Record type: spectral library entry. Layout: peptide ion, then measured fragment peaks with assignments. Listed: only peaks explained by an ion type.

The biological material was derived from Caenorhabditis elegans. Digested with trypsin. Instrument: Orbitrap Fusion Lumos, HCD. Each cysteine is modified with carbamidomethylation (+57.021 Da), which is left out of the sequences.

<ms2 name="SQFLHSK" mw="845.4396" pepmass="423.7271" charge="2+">
<masses>110.0716 129.1031 147.1137 216.0988 225.0992 234.1453 353.1954 363.1695 371.2072 371.7021 398.2192 484.2912 631.3600 742.4000</masses>
<heights>22.1 13.5 11.3 66.5 27.6 30.5 15.3 18.2 78.7 15.2 38.3 24.9 100.0 15.3</heights>
<ann>"immonium H" "y1-H2O" "y1" "b2" "internal HS" "y2" "y3-H2O" "b3" "y3" "y6-NH3++" "internal FLH" "y4" "y5" "y6-NH3"</ann>
</ms2>
Confidence in the match: very strong, 99%

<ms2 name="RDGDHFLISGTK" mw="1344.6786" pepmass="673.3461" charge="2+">
<masses>147.1126 248.1617 305.1811 364.6589 392.2141 421.2013 444.1842 477.7456 505.2955 549.7689 581.2386 664.3400 813.4019 841.3894 902.5070 926.4808 954.4738 1098.5426 1181.5551</masses>
<heights>16.5 21.2 36.6 54.0 66.8 100.0 59.2 25.4 33.4 15.1 34.1 77.4 21.4 40.6 29.5 29.4 64.8 21.4 26.4</heights>
<ann>"y1" "y2" "y3" "b6++" "y4" "b7++" "b4" "b8++" "y5" "b10++" "b5" "precursor-H2O++" "a7" "b7" "y8" "a8" "b8" "b10" "b11-H2O"</ann>
</ms2>
Confidence in the match: very strong, 99%